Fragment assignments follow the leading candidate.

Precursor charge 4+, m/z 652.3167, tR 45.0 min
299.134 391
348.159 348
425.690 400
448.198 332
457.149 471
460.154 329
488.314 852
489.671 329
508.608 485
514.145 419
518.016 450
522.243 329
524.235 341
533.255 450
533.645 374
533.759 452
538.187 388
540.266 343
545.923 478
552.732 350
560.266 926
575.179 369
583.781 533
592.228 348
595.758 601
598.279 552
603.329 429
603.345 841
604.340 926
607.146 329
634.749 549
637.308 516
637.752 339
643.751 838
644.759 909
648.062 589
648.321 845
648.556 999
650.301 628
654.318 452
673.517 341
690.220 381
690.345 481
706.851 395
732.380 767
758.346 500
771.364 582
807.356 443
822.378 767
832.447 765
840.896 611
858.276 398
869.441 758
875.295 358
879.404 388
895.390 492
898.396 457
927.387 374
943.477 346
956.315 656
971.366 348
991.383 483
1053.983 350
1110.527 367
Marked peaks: y4 488.314, y5 +N[+0.9840] 603.345, y6 +E 732.380, y7 +H 869.441, y11++ 650.301, y12++ +L 706.851, y13++ +E 771.364, y14+++ +H 560.266, y18++ 1053.983, y19++ +L 1110.527, b6 758.346, b9++ +VAH 533.255, b11++ +EL 654.318, p-NH3++++ 648.062, b9++ isotope 533.759
Candidate: KEELEEVAHELAETEHEN[+0.9840]TVLR [very high, 98%]
Molecular formula: C110H176N30O43

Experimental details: Conditions of this sample: organism: Macaca fascicularis; material: sperm. Digestion was done with trypsin. What were the spectra measured on? timsTOF Pro.